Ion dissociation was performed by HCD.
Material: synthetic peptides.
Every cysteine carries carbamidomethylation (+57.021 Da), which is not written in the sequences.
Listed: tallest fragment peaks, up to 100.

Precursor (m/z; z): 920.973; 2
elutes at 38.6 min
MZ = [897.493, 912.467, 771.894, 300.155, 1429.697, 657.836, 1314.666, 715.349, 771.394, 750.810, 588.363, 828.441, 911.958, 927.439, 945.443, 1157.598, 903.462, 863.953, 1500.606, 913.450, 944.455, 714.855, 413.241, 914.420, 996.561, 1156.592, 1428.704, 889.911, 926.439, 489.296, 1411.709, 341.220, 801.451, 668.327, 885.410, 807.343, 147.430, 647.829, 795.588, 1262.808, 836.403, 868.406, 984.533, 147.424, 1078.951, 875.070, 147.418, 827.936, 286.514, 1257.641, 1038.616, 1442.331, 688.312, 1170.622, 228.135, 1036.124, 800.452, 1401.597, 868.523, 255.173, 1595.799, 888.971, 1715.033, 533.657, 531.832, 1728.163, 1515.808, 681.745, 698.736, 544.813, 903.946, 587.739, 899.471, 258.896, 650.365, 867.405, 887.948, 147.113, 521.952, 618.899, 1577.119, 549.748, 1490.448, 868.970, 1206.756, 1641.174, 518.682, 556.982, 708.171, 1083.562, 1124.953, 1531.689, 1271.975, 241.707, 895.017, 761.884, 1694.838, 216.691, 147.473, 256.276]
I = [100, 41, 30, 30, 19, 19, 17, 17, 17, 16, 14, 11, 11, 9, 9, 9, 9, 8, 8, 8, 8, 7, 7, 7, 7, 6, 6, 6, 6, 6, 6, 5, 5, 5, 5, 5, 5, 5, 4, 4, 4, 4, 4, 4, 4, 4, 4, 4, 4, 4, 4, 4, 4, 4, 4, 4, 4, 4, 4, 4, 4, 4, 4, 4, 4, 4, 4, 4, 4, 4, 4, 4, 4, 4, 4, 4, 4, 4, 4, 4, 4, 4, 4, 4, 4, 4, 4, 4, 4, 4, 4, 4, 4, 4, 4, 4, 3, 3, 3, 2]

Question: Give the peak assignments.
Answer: [(147.113, "y1 +K"), (489.296, "y3 +WR"), (588.363, "y4 +V"), (800.452, "y6 +PD"), (897.493, "y7 +P"), (996.561, "y8 +V"), (1156.592, "y9 +C"), (1257.641, "y10 +T"), (1314.666, "y11 +G"), (657.836, "y11^2"), (1428.704, "y12 +N"), (714.855, "y12^2"), (771.394, "y13^2 +L"), (827.936, "y14^2 +I"), (300.155, "b3 +DAI"), (413.241, "b4 +L"), (944.455, "b9"), (1694.838, "b15"), (668.327, "b7-NH3"), (926.439, "b9-H2O"), (911.958, "parent-H2O^2"), (912.467, "parent-NH3^2"), (228.135, "int LN"), (341.220, "int ILN"), (771.894, "y13^2 13C"), (1157.598, "y9 13C")]

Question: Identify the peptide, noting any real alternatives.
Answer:
* DAILNGTCVPPDVWRK (99%)

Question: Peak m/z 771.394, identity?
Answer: Peak m/z 771.394 -> y13^2: the last 13 residues (LNGTCVPPDVWRK), charge 2+.